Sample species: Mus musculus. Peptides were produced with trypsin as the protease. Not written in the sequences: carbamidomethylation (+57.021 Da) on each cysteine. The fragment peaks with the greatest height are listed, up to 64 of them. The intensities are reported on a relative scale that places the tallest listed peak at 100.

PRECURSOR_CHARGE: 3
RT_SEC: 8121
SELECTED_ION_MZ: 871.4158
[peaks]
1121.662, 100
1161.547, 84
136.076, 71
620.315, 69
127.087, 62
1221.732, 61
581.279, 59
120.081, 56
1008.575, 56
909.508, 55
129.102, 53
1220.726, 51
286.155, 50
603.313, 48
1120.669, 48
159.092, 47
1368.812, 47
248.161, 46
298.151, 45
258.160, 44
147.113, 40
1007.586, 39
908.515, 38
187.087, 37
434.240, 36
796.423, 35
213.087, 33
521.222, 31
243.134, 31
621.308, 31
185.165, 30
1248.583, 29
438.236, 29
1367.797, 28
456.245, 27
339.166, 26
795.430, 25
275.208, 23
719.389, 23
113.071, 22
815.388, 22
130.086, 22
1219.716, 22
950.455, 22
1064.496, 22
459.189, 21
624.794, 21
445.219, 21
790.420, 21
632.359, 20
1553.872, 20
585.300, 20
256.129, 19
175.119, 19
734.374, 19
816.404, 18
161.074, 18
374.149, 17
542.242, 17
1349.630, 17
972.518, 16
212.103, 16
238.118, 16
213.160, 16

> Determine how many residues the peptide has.
22 amino acid residues.

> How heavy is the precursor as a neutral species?
2611.226 Da, i.e. (m/z − 1.00728) × 3.

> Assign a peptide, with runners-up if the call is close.
VWPGTTVFPDYTSPNCAVWWTK, probability 0.99

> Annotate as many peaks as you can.
1161.547: y9
136.076: imm Y
620.315: y4
581.279: y9 2+
120.081: imm F
129.102: y1-H2O
286.155: b2
603.313: internal PGTTVF
159.092: imm W
248.161: y2
258.160: a2
147.113: y1
434.240: y3
1248.583: y10
456.245: internal PGTTV
719.389: y5
130.086: y1-NH3
950.455: y7
1064.496: y8
624.794: y10 2+
790.420: y6
256.129: internal PGT
542.242: internal PNCAV
1349.630: y11
238.118: internal PGT-H2O

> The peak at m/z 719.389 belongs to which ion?
The identity of the m/z 719.389 peak is y5: the last 5 residues (VWWTK), charge 1+.

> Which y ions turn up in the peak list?
y1, y2, y3, y4, y5, y6, y7, y8, y9, y10 and y11.

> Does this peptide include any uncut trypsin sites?
It has none.

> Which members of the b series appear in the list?
b2.